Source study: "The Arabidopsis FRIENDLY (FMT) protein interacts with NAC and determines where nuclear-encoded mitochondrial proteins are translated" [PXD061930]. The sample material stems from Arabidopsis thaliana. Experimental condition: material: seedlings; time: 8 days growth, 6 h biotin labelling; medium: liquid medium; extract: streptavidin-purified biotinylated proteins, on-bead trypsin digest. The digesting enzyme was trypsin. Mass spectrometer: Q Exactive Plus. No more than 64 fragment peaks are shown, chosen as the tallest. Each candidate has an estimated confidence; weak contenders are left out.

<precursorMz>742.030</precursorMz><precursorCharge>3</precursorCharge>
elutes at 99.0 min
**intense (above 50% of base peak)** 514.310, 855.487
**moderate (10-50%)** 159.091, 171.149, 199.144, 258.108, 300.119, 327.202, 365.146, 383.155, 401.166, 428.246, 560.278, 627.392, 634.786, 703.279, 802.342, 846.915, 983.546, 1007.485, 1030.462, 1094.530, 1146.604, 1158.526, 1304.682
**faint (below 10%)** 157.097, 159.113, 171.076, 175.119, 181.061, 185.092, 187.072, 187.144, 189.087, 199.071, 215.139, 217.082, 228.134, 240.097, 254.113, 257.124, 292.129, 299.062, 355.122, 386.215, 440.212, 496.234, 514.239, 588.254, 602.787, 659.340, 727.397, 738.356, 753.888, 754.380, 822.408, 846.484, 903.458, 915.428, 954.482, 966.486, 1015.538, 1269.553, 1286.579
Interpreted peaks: 514.310 (y4), 627.392 (y5), 855.487 (y7), 428.246 (y7^2+), 983.546 (y8), 1146.604 (y9), 1304.682 (y11), 753.888 (y13^2+), 846.915 (y15^2+), 903.458 (y16^2+), 217.082 (b2), 199.071 (b2-18), 300.119 (b3-18), 401.166 (b4-18), 189.087 (a2), 240.097 (int. GEA-18), 258.108 (int. GEA)
Peptide call: ESTTLGEAMGTYQPMIPNRK
Certainty: almost certain, 99%
Next best: none close
Modifications: none | Molecular formula: C94H154N26O32S2 | Calculated monoisotopic mass: 2223.0664 Da | Matched intensity: 42% | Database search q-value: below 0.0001 | Precursor neutral mass: 2223.068 Da
Likely co-fragmented peptide: VVQQDIVDM(+15.99)YMK/2 at m/z 742.86, with 199.144 (b2), 327.202 (b3), 588.254 (y4), 703.279 (y5), 915.428 (y7), 1030.462 (y8), 1286.579 (y10)